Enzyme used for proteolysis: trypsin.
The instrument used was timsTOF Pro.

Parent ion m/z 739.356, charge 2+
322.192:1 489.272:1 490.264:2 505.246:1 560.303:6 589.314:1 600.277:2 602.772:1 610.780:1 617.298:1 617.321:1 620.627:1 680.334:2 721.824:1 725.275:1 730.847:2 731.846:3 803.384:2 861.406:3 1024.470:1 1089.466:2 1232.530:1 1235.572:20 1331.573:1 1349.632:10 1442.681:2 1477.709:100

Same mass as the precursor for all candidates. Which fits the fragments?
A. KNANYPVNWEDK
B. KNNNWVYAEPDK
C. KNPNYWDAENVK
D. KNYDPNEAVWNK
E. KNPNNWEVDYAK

KNPNYWDAENVK, labeled C. For the b and y ions, the match counts are 2 for A, 2 for B, 8 for C, 2 for D and 3 for E.

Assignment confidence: 0.99
Peak assignments: p 1477.71 | y10 1235.57 | y5 560.30 | y7 861.41 | b6 803.38 | p-NH3²⁺ 730.85 | b5-NH3 600.28 | y4 489.27 | y8 1024.47 | b3-H2O 322.19 | b10 1232.53 | b5 617.30